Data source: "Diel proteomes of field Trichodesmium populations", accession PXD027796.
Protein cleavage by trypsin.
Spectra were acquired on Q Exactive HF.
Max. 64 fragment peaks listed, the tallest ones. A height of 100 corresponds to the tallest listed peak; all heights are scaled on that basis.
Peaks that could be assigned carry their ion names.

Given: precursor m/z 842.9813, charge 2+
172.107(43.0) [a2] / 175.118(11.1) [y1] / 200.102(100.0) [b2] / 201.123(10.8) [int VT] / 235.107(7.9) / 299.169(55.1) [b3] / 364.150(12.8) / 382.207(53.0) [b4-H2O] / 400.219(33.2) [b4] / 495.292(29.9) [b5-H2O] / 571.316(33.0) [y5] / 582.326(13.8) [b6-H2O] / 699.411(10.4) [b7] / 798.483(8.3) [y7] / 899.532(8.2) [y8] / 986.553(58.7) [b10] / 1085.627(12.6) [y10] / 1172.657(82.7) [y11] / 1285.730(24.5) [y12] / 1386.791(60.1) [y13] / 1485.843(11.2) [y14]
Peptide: (cam)-AAVTLSVSTVKPLGER, probability 75%